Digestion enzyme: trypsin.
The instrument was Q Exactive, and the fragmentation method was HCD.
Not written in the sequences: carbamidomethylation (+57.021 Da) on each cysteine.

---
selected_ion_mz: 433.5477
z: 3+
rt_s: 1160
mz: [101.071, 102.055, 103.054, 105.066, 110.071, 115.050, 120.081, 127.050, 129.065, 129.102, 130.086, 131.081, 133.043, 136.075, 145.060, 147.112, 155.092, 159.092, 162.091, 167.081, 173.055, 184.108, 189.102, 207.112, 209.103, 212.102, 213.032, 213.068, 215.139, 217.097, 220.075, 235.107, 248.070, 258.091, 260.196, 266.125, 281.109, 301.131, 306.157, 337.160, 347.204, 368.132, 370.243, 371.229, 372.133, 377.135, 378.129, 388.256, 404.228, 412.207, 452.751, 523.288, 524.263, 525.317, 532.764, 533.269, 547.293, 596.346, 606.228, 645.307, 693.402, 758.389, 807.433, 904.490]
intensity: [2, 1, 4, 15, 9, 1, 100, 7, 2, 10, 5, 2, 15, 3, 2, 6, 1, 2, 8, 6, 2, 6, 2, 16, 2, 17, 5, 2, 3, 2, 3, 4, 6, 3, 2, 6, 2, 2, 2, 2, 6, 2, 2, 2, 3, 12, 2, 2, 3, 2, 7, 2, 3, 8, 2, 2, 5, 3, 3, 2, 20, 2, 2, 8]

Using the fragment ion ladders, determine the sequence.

The uncharged mass of the precursor at m/z 433.5477 (3+) is 1297.621 Da.

The y series is read from the C-terminus and starts from water plus a proton (19.018):
y1 147.112: +128.094 = K
y2 260.196: +113.084 = L/I
y3 388.256: +128.060 = Q
y4 525.317: +137.061 = H
y5 596.346: +71.029 = A
y6 693.402: +97.056 = P
y7 807.433: +114.031 = N
y8 904.490: +97.057 = P
From the last y ion to the intact peptide (MH+): 394.14 = a stretch that the mass alone does not identify

We read the b series from the N-terminus, starting from a proton (1.007):
b2 235.107: +234.100 = maybe A + Y, or F + S, or H + P; order not shown
b 606.228: +371.121 = a stretch that the mass alone does not identify

b 235.107 plus y 904.490 differs from the neutral mass plus two protons by 160.04 = C(+57.02)

The steps fix [234.100 Da]CPNPAHQLK, where a mass stands for residues that they leave open. Any L could be I.

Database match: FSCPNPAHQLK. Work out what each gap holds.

234.100 Da is FS, whose residues add up to 234.100.
Calculated mass 1297.624 Da; observed 1297.621 Da.

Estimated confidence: 99%
Annotated peaks:
y1	147.112
y2	260.196
y3	388.256
y4	525.317
y5	596.346
y6	693.402
y6++	347.204
y7	807.433
y7++	404.228
y8	904.490
y8++	452.751
y9++	532.764
b2	235.107
b5	606.228
y1-H2O	129.102
y1-NH3	130.086
y3-H2O	370.243
y3-NH3	371.229
y9-NH3++	524.263
b2-H2O	217.097
b3-H2O	377.135
a2	207.112
int. PN-CO	184.108
int. AH	209.103
int. PN	212.102
int. SC-CO	220.075
int. SC	248.070
int. CP	258.091
int. HQ	266.125
int. PAH	306.157
int. AHQ	337.160
int. CPN	372.133
int. PAHQL	547.293
int. PNPAHQ	645.307
imm. Q	101.071
imm. H	110.071
imm. F	120.081
imm. C(cam)	133.043
y9++ isotope	533.269